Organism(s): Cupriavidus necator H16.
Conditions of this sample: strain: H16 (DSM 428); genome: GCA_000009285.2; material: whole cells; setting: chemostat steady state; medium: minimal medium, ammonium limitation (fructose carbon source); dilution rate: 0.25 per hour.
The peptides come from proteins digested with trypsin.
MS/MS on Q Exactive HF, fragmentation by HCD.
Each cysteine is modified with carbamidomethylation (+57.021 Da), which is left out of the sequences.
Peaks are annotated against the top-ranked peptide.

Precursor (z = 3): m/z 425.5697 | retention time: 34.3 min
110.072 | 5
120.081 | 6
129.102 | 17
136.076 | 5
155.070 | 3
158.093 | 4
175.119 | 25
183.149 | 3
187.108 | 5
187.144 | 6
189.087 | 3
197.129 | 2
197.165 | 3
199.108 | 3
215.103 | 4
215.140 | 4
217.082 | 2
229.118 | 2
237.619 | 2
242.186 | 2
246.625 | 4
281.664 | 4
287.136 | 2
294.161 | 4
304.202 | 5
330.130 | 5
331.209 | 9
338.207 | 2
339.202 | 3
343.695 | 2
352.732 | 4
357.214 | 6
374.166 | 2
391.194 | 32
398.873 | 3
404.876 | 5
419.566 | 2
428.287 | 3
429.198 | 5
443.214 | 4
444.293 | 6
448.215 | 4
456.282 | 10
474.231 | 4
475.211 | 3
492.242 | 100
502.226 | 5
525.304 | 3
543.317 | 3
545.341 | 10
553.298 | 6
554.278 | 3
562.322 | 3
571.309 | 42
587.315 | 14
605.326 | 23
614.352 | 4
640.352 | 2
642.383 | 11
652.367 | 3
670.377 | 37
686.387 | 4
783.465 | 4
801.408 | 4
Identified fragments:
y4 492.242
b5 571.309
b6 670.377
y3 391.194
y1 175.119
y5 605.326
y5-H2O 587.315
a6 642.383
b4 456.282
LT-CO internal 187.144
b3 357.214
b5-H2O 553.298
DVDV internal 429.198
DV-CO internal 187.108
DVD internal 330.130
y4²⁺ 246.625
y7-H2O 801.408
LDVD internal 443.214
LT internal 215.140
y5-H2O²⁺ 294.161
y6-H2O 686.387
b7 783.465
DV internal 215.103
y1-NH3 158.093
y4-H2O 474.231
a4 428.287
a5 543.317
b5-NH3 554.278
b6-H2O 652.367
b3-H2O 339.202
TS internal 189.087
y4-NH3 475.211
LD internal 229.118
y3-NH3 374.166
y6-H2O²⁺ 343.695
y2-NH3 287.136
p-H2O³⁺ 419.566
LT-H2O internal 197.129
y4-H2O²⁺ 237.619
SE internal 217.082
b2 242.186
Best candidate: KLDVDVLTSER (prob. 99%)
Share of listed intensity explained: 78% | Bond coverage: 8 of 10 | From protein: NAD(P)/FAD-dependent oxidoreductase (ndh, Q0K852) | Location: 245-255 | Stretches of unproven order: K1-L2, S9-E10
Another precursor seems to contribute: IKDTGVITLGVR [z=3] - y3 331.209, y4 444.293, y5 545.341, b6 614.352